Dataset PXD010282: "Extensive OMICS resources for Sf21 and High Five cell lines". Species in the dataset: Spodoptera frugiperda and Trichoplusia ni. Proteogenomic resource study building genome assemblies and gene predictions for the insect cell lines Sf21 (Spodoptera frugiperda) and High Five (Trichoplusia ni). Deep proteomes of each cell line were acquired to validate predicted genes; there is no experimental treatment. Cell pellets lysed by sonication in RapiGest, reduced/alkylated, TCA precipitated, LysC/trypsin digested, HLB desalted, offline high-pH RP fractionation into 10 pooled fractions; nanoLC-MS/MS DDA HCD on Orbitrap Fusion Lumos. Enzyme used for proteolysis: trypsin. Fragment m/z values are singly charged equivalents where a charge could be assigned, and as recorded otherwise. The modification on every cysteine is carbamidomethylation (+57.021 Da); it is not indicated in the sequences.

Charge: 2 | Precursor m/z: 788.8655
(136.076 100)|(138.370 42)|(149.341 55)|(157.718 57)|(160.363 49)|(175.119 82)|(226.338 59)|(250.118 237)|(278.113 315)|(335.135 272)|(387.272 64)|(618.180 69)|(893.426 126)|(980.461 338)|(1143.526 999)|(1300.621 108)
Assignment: NYGVYSSSDITSQR (0.90)
Mods: none; Molecular formula: C66H101N19O26; Intensity explained: 83%; Cleavages seen: 6 of 13; Specificity: one end was not made by the enzyme
What each peak is: 136.08 is imm. Y | 175.12 is y1 | 250.12 is a2 | 278.11 is b2 | 335.14 is b3 | 893.43 is y8 | 980.46 is y9 | 1143.53 is y10